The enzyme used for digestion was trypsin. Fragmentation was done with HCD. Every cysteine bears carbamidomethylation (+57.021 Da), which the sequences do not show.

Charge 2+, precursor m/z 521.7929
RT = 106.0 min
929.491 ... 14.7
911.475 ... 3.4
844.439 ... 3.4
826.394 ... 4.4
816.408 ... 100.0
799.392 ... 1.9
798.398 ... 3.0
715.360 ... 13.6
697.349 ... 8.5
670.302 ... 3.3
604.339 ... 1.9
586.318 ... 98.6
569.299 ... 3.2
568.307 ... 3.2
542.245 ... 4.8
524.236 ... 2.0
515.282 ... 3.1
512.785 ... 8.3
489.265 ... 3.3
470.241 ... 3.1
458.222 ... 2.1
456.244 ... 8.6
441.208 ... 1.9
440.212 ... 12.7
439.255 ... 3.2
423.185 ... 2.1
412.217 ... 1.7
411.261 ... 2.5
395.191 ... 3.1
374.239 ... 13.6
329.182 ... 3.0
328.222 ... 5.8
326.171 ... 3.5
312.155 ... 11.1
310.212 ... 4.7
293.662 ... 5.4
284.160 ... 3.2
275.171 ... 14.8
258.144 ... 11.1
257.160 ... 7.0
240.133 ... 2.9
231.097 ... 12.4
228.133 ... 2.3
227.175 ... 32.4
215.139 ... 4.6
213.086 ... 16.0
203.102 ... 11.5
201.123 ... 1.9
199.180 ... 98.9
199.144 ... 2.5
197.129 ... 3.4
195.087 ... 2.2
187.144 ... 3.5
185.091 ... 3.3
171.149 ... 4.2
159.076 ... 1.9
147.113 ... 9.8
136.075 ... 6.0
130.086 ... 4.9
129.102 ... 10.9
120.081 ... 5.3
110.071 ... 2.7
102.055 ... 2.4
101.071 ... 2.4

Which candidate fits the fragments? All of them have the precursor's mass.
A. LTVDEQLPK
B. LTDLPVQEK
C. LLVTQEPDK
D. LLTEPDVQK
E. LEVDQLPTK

Option D.

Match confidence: 99%
Assignments: 147.113 = y1 +K, 275.171 = y2 +Q, 374.239 = y3 +V, 489.265 = y4 +D, 586.318 = y5 +P, 293.662 = y5++, 715.360 = y6 +E, 816.408 = y7 +T, 929.491 = y8 +L, 227.175 = b2 +LL, 328.222 = b3 +T, 129.102 = y1-H2O, 130.086 = y1-NH3, 257.160 = y2-H2O, 258.144 = y2-NH3, 568.307 = y5-H2O, 697.349 = y6-H2O, 798.398 = y7-H2O, 911.475 = y8-H2O, 456.244 = y8-H2O++, 310.212 = b3-H2O, 439.255 = b4-H2O, 199.180 = a2, 512.785 = precursor-H2O++, 185.091 = internal PD-CO, 187.144 = internal LT-CO, 197.129 = internal LT-H2O, 203.102 = internal TE-CO, 213.086 = internal PD, 215.139 = internal LT, 228.133 = internal VQ, 231.097 = internal TE, 312.155 = internal PDV, 440.212 = internal PDVQ, 101.071 = imm(Q), 102.055 = imm(E)